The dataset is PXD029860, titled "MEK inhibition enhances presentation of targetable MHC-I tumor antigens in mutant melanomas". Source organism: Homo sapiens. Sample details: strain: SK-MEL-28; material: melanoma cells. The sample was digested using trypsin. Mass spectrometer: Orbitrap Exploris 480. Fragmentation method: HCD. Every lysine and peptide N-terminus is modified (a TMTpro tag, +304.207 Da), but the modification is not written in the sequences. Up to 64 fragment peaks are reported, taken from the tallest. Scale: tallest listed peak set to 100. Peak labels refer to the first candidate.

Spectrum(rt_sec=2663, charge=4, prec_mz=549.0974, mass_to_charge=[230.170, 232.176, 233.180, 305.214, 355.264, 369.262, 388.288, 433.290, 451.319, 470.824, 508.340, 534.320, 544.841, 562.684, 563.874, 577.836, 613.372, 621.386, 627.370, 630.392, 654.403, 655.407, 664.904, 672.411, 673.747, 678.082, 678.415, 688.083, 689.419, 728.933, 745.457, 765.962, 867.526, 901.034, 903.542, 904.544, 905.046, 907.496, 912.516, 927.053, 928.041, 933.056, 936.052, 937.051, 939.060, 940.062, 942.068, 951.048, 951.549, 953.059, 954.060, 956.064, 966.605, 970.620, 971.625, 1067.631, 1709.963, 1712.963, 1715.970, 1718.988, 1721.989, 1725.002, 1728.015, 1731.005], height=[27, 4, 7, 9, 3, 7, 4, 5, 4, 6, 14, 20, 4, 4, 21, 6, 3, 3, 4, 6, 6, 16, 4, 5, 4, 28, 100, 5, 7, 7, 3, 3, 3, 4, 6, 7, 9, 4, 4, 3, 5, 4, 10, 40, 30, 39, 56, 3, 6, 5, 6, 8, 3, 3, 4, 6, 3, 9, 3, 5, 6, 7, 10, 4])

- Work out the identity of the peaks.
  y1 (451.319), y2 (508.340), y3++ (470.824), y5++ (563.874), y6++ (621.386), y7++ (664.904), y8++ (728.933), b1++ (369.262), b2++ (433.290), b4 (1067.631), b4++ (534.320), b5++ (577.836), b6++ (627.370), b7+++ (562.684), parent-NH3++++ (544.841), whole tag (305.214)

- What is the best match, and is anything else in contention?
  KQSDSVKGK
ID confidence: 0.99

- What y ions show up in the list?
  y1, y2, y3, y5, y6, y7 and y8.

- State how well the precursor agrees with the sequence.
  Using the theoretical m/z of 549.0981, one obtains an error of -1.4 ppm.

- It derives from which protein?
  Small EDRK-rich factor 2 (SERF2, P84101), residues 17 to 25.

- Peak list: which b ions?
  b1, b2, b4, b5, b6 and b7.